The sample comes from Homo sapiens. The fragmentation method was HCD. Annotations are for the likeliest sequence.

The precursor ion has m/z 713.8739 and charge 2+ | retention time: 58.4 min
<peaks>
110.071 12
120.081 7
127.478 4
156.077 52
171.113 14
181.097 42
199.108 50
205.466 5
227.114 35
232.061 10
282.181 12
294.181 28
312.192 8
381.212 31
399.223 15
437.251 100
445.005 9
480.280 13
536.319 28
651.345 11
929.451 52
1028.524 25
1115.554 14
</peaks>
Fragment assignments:
mz,ion
156.077,y1 +H
227.114,y2 +A
437.251,y4 +PL
536.319,y5 +V
651.345,y6 +D
929.451,y8 +FM
1028.524,y9 +V
1115.554,y10 +S
199.108,b2 +PT
312.192,b3 +L
399.223,b4 +S
181.097,b2-H2O
294.181,b3-H2O
381.212,b4-H2O
480.280,b5-H2O
171.113,a2
282.181,internal-PLA
110.071,imm. H
120.081,imm. F
Sequences that fit:
#1 PTLSVFMDVPLAH (firm, 99%)
PTMs: none; Formula: C66H103N15O18S; Calculated mass: 1425.7326 Da; Error: +0.4 ppm; Matched intensity: 95%; Cleavages seen: 9 of 12; Protein: Putative aspartate aminotransferase, cytoplasmic 2 (GOT1L1, Q8NHS2)